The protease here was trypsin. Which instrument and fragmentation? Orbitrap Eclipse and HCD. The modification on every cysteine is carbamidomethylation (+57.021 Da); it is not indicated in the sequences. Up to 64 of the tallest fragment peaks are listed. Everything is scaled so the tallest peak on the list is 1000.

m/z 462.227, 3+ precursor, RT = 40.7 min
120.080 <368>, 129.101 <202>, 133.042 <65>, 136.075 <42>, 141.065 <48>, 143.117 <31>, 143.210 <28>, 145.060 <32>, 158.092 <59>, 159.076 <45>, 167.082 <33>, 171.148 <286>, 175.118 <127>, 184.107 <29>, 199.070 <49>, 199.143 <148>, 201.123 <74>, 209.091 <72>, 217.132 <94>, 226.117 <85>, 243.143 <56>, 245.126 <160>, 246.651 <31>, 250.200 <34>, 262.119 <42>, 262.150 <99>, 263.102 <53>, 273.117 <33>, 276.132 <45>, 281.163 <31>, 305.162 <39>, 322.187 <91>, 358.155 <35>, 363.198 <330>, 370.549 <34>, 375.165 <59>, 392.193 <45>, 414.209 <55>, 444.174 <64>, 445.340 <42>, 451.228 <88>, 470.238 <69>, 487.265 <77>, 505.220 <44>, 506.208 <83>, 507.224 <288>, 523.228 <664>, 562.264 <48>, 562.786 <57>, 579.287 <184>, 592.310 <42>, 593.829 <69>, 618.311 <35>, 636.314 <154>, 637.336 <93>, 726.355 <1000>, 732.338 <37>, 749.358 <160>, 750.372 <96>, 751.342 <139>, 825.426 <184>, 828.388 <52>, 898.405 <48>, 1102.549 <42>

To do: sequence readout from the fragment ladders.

The neutral mass calculated from the precursor m/z 462.227 and charge 3+ is 1383.659 Da.

Beginning at water plus a proton (19.018), read the y ions from the C-terminus:
y1 175.118: +156.100 = R
y2 262.150: +87.032 = S
y3 363.198: +101.048 = T
y4 523.228: +160.030 = C(+57.02)
y5 636.314: +113.086 = L/I
y6 751.342: +115.028 = D
y7 898.405: +147.063 = F
From the last y ion to the whole peptide (MH+): 486.26 = residues not identified by this step

We read the b series from the N-terminus, starting from a proton (1.007):
b2 243.143: +242.136 = maybe E + L/I, or K + N; order not shown
b4 487.265: +244.122 = maybe F + P, or L/I + M; order not shown
b6 749.358: +262.093 = maybe D + F, or M + M; order not shown

So far the sequence reads [242.136 Da][244.122 Da]FDLCTSR, with masses in place of the unread parts. Read L as L or I.

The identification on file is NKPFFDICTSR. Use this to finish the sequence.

- NK: calculated 242.138, observed 242.136
- PF: calculated 244.121, observed 244.122
Peptide mass: 1383.661 Da (calculated).

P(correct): 99%
Annotated peaks: 175.118: y_1, 262.150: y_2, 363.198: y_3, 523.228: y_4, 262.119: y_4^2, 636.314: y_5, 751.342: y_6, 898.405: y_7, 243.143: b_2, 487.265: b_4, 749.358: b_6, 562.264: b_9^2, 158.092: y_1-NH3, 245.126: y_2-NH3, 505.220: y_4-H2O, 226.117: b_2-NH3, 322.187: b_3-H2O, 470.238: b_4-NH3, 732.338: b_6-NH3, 263.102: internal FD, 392.193: internal PFF, 507.224: internal PFFD, 120.080: imm F, 133.042: imm C(cam)